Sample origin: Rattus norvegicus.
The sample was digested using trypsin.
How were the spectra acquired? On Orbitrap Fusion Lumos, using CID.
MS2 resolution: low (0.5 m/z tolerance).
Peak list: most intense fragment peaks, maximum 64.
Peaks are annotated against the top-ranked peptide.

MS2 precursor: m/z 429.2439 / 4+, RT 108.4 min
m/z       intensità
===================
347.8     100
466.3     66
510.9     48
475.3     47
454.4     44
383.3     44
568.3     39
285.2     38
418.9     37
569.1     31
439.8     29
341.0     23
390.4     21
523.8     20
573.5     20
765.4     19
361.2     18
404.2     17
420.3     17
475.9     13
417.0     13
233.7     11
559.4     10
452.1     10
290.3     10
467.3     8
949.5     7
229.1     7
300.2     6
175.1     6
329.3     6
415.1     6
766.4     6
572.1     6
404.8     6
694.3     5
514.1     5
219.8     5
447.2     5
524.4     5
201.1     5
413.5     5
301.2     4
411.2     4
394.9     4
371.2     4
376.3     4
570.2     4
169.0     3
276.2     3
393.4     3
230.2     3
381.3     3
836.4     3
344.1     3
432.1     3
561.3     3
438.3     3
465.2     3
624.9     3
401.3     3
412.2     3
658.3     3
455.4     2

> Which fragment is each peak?
y1 = 175.1 | y3 = 361.2 | y4 = 432.1 | y5^2+ = 285.2 | y7 = 765.4 | y7^2+ = 383.3 | y8 = 836.4 | y8^2+ = 418.9 | y9^2+ = 454.4 | y10^2+ = 510.9 | y10^3+ = 341.0 | y11^2+ = 568.3 | y12^2+ = 624.9 | y12^3+ = 417.0 | b1 = 329.3 | b2 = 466.3 | b2^2+ = 233.7 | b3^2+ = 290.3 | b4 = 694.3 | b4^2+ = 347.8 | b5^2+ = 404.2 | b6^2+ = 439.8 | b7 = 949.5 | b7^2+ = 475.3 | b8^2+ = 523.8 | b9^2+ = 573.5 | b11^3+ = 452.1 | y3-NH3 = 344.1 | y11-H2O^2+ = 559.4 | a2 = 438.3 | b2 isotope = 467.3 | y7 isotope = 766.4

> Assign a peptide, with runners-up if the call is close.
(tmt)-VHLDIAAPVHAGER (99%)

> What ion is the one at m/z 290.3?
Ion: b3^2+. m/z: 290.3. Corresponds to the first 3 residues (VHL), charge 2+.

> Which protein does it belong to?
Aminopeptidase-like 1 (Npepl1, A0A8I5Y6D5), residues 503 to 516.

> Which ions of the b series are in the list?
b1, b2, b3, b4, b5, b6, b7, b8, b9 and b11.

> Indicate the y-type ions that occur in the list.
y1, y3, y4, y5, y7, y8, y9, y10, y11 and y12.